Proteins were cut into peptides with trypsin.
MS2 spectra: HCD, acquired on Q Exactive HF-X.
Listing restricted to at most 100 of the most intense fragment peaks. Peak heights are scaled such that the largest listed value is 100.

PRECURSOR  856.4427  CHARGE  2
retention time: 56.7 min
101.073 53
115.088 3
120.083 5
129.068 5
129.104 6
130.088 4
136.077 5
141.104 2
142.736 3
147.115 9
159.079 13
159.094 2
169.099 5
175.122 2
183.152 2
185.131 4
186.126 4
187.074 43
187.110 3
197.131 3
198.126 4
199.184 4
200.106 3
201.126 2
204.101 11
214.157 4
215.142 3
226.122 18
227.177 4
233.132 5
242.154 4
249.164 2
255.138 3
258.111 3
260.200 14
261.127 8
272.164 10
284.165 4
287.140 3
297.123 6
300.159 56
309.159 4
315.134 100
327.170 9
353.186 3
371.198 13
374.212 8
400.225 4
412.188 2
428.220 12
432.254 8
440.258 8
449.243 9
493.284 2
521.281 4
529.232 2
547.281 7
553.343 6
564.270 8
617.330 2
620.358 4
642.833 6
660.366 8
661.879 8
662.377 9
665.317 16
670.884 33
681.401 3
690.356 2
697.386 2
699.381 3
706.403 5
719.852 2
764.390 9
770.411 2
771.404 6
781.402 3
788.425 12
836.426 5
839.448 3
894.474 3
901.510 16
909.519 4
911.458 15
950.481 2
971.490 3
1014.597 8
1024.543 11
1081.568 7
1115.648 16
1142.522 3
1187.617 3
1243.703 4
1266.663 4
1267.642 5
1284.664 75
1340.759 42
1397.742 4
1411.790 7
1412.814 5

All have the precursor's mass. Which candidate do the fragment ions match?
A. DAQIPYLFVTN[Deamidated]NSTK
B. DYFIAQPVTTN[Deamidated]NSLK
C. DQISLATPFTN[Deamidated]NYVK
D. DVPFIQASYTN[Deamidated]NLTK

Candidate A, DAQIPYLFVTN[Deamidated]NSTK.

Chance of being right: 0.95
Fragment matches: 101.07 imm Q, 120.08 imm F, 129.10 y1-H2O+, 130.09 y1-NH3+, 136.08 imm Y, 147.12 y1+, 159.08 a2+, 187.07 b2+, 287.14 a3+, 297.12 b3-H2O+, 315.13 b3+, 374.21 int(IPY), 400.23 a4+, 428.22 b4+, 449.24 y4+, 521.28 int(PYLF), 564.27 y5+, 642.83 y11++, 665.32 y6+, 699.38 y12++, 764.39 y7+, 911.46 y8+, 1024.54 y9+, 1187.62 y10+, 1266.66 y11-H2O+, 1267.64 y11-NH3+, 1284.66 y11+, 1397.74 y12+